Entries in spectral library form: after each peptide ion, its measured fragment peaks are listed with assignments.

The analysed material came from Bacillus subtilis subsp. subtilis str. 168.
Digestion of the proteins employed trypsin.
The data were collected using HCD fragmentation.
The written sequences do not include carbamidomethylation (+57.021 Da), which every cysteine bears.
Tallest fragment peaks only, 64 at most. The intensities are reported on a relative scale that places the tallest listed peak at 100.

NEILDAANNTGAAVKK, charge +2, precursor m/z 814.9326
102.055	8	imm. E
110.071	3	?
126.054	3	?
129.102	39	y1-H2O
130.086	7	y1-NH3
136.075	6	?
138.054	3	?
147.112	12	y1
155.081	5	?
157.060	5	?
159.075	3	TG internal
171.075	3	?
181.060	3	?
185.055	6	?
186.123	7	?
197.128	2	?
199.070	8	?
199.179	6	IL-CO internal
212.102	3	?
214.119	3	?
215.138	3	?
216.097	32	a2
226.081	16	b2-H2O
226.154	5	?
227.174	2	IL internal
228.132	5	?
244.066	3	?
244.092	100	b2
260.196	3	?
275.207	11	y2
311.170	2	?
329.180	5	a3
339.165	5	b3-H2O
340.148	5	b3-NH3
342.202	6	ILD internal
357.175	56	b3
359.174	3	?
445.312	7	y4
477.235	3	?
512.754	6	?
573.370	9	y6
583.250	3	?
622.314	9	?
627.346	2	?
674.416	6	y7
677.351	5	?
742.367	8	?
788.453	6	y8
870.416	3	?
885.461	2	?
902.505	13	y9
971.485	2	?
973.537	24	y10
1042.514	12	?
1044.574	22	y11
1113.578	6	?
1141.583	14	y12-H2O
1142.572	11	y12-NH3
1159.597	38	y12
1255.658	5	y13-NH3
1269.630	6	?
1272.684	37	y13
1385.750	6	?
1386.753	7	?
ID confidence: 0.99